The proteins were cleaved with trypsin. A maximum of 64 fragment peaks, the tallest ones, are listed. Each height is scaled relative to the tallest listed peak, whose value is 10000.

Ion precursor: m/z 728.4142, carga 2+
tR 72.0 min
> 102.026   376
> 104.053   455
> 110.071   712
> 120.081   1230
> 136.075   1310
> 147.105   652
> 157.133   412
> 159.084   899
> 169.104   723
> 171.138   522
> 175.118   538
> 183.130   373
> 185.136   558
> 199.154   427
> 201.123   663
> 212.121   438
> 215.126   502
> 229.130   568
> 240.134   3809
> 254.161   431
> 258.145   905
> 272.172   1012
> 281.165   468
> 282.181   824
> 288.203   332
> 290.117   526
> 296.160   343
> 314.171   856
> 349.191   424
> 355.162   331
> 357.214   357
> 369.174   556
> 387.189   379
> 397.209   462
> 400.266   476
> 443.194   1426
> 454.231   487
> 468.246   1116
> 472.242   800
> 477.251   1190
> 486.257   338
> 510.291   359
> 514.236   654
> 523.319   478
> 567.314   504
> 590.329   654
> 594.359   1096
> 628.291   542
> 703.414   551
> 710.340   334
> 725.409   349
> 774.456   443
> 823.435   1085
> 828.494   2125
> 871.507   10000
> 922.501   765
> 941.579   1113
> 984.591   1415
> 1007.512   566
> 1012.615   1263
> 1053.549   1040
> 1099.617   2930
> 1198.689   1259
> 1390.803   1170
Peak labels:
- 349.191: y3
- 477.251: y4
- 590.329: y5
- 703.414: y6
- 774.456: y7
- 871.507: y8
- 984.591: y9
- 1099.617: y10
- 1198.689: y11
- 258.145: b3
- 357.214: b4
- 472.242: b5
- 240.134: b3-H2O
- 454.231: b5-H2O
- 567.314: b6-H2O
- 201.123: internal-TV
- 282.181: internal-IPA
- 314.171: internal-VVD
- 397.209: internal-DIPA
- 594.359: internal-PALIQA
- 104.053: imm. M
Assignment: GTVVDIPALIQAMK
Estimated confidence: 99%
Theoretical neutral mass: 1454.8167 Da
Error: -1.9 ppm
Backbone bonds with an ion: 9 of 13
Observed mass: 1454.814 Da